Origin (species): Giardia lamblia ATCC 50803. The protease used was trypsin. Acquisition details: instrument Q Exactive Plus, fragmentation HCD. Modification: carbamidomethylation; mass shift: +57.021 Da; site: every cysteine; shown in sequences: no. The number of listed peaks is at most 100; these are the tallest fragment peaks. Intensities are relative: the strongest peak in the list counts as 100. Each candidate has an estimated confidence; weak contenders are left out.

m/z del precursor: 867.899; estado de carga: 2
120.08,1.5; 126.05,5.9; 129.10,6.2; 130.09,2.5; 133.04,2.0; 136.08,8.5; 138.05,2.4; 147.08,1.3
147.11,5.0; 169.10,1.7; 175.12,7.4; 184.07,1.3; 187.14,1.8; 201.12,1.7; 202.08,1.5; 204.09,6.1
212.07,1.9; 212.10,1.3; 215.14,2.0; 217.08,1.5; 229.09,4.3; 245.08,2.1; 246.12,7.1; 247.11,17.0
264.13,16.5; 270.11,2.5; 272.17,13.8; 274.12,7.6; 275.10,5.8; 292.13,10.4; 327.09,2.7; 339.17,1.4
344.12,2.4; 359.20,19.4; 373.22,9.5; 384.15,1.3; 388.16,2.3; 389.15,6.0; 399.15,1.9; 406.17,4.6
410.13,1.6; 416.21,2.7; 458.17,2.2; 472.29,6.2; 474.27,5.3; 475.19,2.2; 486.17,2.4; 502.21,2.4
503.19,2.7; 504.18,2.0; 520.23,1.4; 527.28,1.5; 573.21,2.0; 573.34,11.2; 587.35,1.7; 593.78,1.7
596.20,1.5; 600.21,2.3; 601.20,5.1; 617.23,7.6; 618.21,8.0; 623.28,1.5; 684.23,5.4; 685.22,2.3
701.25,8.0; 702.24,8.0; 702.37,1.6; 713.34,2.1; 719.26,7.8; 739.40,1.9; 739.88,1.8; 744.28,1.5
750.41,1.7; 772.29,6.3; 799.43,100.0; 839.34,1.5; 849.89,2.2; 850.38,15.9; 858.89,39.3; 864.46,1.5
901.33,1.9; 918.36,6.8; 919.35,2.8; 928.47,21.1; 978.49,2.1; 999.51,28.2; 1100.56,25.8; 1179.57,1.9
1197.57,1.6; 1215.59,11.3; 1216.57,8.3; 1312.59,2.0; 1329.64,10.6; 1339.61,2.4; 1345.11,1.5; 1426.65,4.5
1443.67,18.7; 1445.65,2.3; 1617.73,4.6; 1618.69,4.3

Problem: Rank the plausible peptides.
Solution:
1) QYNNDTAEPETLSPR [near certain, 99%]

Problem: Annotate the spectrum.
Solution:
799.43	y7
858.89	parent-H2O++
999.51	y9
1100.56	y10
928.47	y8
359.20	y3
1443.67	y13
264.13	a2
272.17	y2
1215.59	y11
573.34	y5
1329.64	y12
292.13	b2
136.08	imm Y
618.21	b5-NH3
719.26	b6-NH3
617.23	b5-H2O
274.12	b2-H2O
175.12	y1
918.36	b8-H2O
472.29	y4
389.15	b3-NH3
275.10	b2-NH3
406.17	b3
1426.65	y13-NH3
229.09	internal NN
919.35	b8-NH3
503.19	b4-NH3
502.21	b4-H2O
344.12	internal NND
388.16	b3-H2O
713.34	y13-H2O++
1312.59	y12-NH3
215.14	internal TL
187.14	internal TL-CO
201.12	internal LS
702.37	y6
1197.57	y11-H2O
217.08	internal DT